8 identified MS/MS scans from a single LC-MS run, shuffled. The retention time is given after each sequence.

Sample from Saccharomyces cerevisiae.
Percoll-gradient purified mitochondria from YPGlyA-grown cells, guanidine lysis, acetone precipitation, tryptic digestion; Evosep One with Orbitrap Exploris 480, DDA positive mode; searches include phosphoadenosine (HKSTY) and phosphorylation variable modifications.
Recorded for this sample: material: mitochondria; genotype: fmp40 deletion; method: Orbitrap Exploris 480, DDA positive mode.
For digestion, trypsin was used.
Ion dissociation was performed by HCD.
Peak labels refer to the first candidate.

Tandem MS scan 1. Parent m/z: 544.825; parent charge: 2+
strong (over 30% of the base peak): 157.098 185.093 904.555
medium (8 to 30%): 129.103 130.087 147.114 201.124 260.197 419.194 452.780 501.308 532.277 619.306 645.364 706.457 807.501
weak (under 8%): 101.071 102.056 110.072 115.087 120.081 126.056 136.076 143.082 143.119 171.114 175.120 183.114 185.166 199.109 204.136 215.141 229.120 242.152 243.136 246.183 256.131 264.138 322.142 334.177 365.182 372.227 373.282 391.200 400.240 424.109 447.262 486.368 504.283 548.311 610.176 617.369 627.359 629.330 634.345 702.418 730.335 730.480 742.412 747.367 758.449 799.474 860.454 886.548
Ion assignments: 147.114: y1 +K | 260.197: y2 +L | 373.282: y3 +L | 486.368: y4 +L | 706.457: y6 +GY | 807.501: y7 +T | 904.555: y8 +P | 452.780: y8^2 | 501.308: y9^2 +P | 185.093: b2 +SP | 129.103: y1-H2O | 130.087: y1-NH3 | 886.548: y8-H2O | 264.138: b3-H2O | 365.182: b4-H2O | 157.098: a2 | 171.114: int. PT-CO | 199.109: int. PT | 256.131: int. PTG | 322.142: int. TGY | 334.177: int. GYL | 419.194: int. PTGY | 447.262: int. GYLL | 532.277: int. PTGYL | 629.330: int. PPTGYL | 645.364: int. PTGYLL | 136.076: Imm-Y
Potential peptides:
* SPPTGYLLLK: firm, 99%
RT (min): 49.8

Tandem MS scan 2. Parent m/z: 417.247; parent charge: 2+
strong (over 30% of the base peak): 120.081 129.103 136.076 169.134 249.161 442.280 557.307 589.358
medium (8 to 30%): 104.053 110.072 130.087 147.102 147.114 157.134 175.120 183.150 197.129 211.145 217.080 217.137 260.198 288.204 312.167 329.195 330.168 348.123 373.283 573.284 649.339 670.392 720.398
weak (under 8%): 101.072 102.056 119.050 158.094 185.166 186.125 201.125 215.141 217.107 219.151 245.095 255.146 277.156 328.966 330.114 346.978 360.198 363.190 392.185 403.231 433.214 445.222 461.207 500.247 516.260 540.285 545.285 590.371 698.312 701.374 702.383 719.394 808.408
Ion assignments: 147.114: y1 +K | 260.198: y2 +I | 373.283: y3 +I | 589.358: y5 +SE | 720.398: y6 +M | 461.207: b4 | 129.103: y1-H2O | 130.087: y1-NH3 | 702.383: y6-H2O | 217.137: a2 | 433.214: a4 | 102.056: Imm-E | 104.053: Imm-M
Potential peptides:
* LMSEIIK: firm, 99%
Probably mixed in: YLDIGPR [z=2] - 175.120: y1 | 277.156: b2 | 329.195: y3 | 392.185: b3 | 442.280: y4 | 557.307: y5 | 670.392: y6
RT (min): 32.5

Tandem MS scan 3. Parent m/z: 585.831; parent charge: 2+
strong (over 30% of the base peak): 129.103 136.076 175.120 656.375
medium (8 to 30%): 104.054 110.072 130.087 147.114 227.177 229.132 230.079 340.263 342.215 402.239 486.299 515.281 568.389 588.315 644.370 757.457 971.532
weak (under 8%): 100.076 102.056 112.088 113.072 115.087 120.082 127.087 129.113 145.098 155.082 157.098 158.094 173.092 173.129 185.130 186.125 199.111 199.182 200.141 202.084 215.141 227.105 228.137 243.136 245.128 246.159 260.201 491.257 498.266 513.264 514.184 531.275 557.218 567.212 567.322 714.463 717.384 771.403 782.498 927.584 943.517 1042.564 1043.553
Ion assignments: 175.120: y1 +R | 656.375: y6 | 771.403: y7 +D | 971.532: y9 +SL | 1042.564: y10 +A | 200.141: b2 +KA | 515.281: b5 +SLD | 158.094: y1-NH3 | 245.128: y2-NH3 | 513.264: y10-NH3^2 | 112.088: Imm-R-NH3 | 129.113: Imm-R
Potential peptides:
* KASLDPPSISR: firm, 99%
RT (min): 20.4

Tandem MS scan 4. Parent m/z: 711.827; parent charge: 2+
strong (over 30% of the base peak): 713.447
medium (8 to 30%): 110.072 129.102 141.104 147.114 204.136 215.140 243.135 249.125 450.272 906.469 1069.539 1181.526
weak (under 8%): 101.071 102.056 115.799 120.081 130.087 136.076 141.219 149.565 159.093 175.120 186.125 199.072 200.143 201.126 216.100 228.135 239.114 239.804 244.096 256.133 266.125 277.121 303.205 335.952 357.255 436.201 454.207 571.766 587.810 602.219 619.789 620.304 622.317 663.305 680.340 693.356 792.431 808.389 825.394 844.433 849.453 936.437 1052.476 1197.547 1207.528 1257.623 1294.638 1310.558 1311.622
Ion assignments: 147.114: y1 +K | 204.136: y2 +G | 303.205: y3 +V | 450.272: y4 +F | 693.356: y6 +QD | 808.389: y7 +D | 936.437: y8 +Q | 243.135: b2 +IE | 129.102: y1-H2O | 130.087: y1-NH3 | 186.125: y2-H2O | 215.140: a2 | 101.071: Imm-Q | 102.056: Imm-E | 120.081: Imm-F
Potential peptides:
* IEEDQDQDFVGK: firm, 99%
RT (min): 23.2

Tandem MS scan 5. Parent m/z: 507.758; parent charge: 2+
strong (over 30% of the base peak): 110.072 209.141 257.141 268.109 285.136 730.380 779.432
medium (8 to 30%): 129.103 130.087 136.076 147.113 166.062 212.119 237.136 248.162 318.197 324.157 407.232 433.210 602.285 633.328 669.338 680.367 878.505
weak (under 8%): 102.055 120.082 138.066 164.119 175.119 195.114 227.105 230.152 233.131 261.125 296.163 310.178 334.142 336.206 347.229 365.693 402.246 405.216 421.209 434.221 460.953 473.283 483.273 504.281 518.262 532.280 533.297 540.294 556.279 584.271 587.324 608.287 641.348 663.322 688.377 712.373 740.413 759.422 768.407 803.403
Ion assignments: 147.113: y1 +K | 310.178: y2 +Y | 407.232: y3 +P | 633.328: y5 +PE | 730.380: y6 +P | 365.693: y6^2 | 434.221: y7^2 +H | 285.136: b2 +FH | 608.287: b5 +PPE | 129.103: y1-H2O | 130.087: y1-NH3 | 518.262: y4-H2O | 712.373: y6-H2O | 257.141: a2 | 195.114: int. PP | 227.105: int. PE | 233.131: int. PY-CO | 261.125: int. PY | 324.157: int. PPE | 421.209: int. PPEP | 584.271: int. PPEPY | 102.055: Imm-E | 110.072: Imm-H | 120.082: Imm-F | 136.076: Imm-Y
Potential peptides:
* FHPPEPYK: firm, 99%
RT (min): 18.5

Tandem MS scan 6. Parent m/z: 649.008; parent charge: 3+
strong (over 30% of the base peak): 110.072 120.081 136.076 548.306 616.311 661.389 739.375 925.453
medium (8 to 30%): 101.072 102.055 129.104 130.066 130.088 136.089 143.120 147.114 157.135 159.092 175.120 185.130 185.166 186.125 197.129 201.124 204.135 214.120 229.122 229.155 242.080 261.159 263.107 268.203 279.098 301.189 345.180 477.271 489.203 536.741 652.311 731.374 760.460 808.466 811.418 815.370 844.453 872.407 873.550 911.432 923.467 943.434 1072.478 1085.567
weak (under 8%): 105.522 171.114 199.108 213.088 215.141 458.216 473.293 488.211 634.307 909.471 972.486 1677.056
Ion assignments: 147.114: y1 +K | 548.306: y5 | 661.389: y6 +I | 760.460: y7 +V | 873.550: y8 +L | 811.418: y15^2 | 923.467: y17^2 +SH | 652.311: b6 | 815.370: b7 +Y | 943.434: b9 +GA | 1072.478: b10 +E | 536.741: b10^2 | 129.104: y1-H2O | 130.088: y1-NH3 | 634.307: b12-NH3^2 | 102.055: Imm-E | 110.072: Imm-H | 136.076: Imm-Y
Potential peptides:
* VSHNDVYGAELVISNSLK: firm, 99%
RT (min): 57.0

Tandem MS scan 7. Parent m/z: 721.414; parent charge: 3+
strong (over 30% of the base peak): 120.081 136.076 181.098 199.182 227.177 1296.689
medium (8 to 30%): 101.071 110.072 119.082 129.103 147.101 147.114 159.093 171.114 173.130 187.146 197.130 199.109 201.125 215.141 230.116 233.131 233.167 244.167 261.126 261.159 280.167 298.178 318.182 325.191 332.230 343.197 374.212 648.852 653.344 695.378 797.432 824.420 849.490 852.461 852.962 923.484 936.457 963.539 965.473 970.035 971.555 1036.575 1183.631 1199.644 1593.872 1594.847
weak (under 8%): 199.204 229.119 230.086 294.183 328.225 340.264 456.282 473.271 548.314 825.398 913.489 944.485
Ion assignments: 147.114: y1 +K | 332.230: y3 +GK | 548.314: y5 +TD | 695.378: y6 +F | 824.420: y7 +E | 923.484: y8 +V | 1036.575: y9 +L | 1199.644: y10 +Y | 1296.689: y11 +P | 648.852: y11^2 | 1593.872: y14 +PTV | 797.432: y14^2 | 227.177: b2 +LI | 340.264: b3 +I | 129.103: y1-H2O | 852.461: y15-H2O^2 | 852.962: y15-NH3^2 | 199.182: a2 | 171.114: int. PT-CO | 173.130: int. TV-CO | 181.098: int. PT-H2O | 187.146: int. IT-CO | 197.130: int. VP | 199.109: int. PT | 201.125: int. TV | 215.141: int. IT | 229.119: int. VE | 230.116: int. TQ | 233.131: int. PY-CO | 261.126: int. PY | 280.167: int. PTV-H2O | 298.178: int. PTV | 328.225: int. IIT | 374.212: int. PYL | 456.282: int. IITQ | 101.071: Imm-Q | 120.081: Imm-F | 136.076: Imm-Y
Potential peptides:
* LIITQPTVPYLVEFTDGKK: firm, 99%
Probably mixed in: LFGYNPVVFYPK [z=2] - 244.167: y2 | 261.159: b2 | 318.182: b3 | 849.490: y7 | 963.539: y8 | 1183.631: y10
RT (min): 71.6

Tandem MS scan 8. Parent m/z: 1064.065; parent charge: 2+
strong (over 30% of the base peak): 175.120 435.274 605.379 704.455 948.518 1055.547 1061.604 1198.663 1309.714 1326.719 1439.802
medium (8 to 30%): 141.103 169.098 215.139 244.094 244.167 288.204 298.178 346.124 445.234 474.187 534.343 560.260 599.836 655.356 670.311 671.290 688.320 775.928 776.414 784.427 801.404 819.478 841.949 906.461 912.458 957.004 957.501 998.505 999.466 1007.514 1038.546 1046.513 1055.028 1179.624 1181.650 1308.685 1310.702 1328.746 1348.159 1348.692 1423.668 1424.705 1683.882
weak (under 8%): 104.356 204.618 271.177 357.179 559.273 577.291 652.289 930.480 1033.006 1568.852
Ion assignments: 175.120: y1 +R | 288.204: y2 +L | 435.274: y3 +F | 534.343: y4 +V | 605.379: y5 +A | 704.455: y6 +V | 819.478: y7 +D | 948.518: y8 +E | 1061.604: y9 +L | 1198.663: y10 +H | 599.836: y10^2 | 1326.719: y11 +Q | 1439.802: y12 +I | 784.427: y13^2 +Q | 841.949: y14^2 +D | 906.461: y15^2 +E | 957.004: y16^2 +T | 1007.514: y17^2 +T | 215.139: b2 +LT | 445.234: b4 +TE | 560.260: b5 +D | 688.320: b6 +Q | 801.404: b7 +I | 1179.624: b10 +QHL | 1423.668: b12 +ED | 271.177: y2-NH3 | 1181.650: y10-NH3 | 1309.714: y11-NH3 | 655.356: y11-NH3^2 | 775.928: y13-NH3^2 | 998.505: y17-H2O^2 | 298.178: b3-H2O | 670.311: b6-H2O | 671.290: b6-NH3 | 1055.547: prec-NH3^2 | 244.094: int. DQ | 346.124: int. TED | 357.179: int. DQI | 474.187: int. TEDQ | 957.501: y16^2 M+1
Potential peptides:
* LTTEDQIQHLEDVAVFLR: firm, 99%
RT (min): 81.3